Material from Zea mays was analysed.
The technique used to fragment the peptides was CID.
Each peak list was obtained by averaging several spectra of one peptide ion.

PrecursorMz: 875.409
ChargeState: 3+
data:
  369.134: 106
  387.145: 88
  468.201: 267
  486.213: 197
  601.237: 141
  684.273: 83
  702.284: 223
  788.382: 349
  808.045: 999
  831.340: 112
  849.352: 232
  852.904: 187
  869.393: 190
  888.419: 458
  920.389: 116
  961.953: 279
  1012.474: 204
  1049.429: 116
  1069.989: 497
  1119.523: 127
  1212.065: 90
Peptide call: SDPSVDTFAEPAAVDAGDHDLPELR
Conf.: strong
Annotation: 369.13 [b4-H2O+], 387.15 [b4+], 468.20 [b5-H2O+], 486.21 [b5+], 601.24 [b6+], 684.27 [b7-H2O+], 702.28 [b7+], 788.38 [y15++], 808.05 [y23+++], 831.34 [b8-H2O+], 849.35 [b8+], 852.90 [y16++], 869.39 [precursor-H2O+++], 888.42 [y17++], 920.39 [b9+], 961.95 [y18++], 1012.47 [y19++], 1049.43 [b10+], 1069.99 [y20++], 1119.52 [y21++]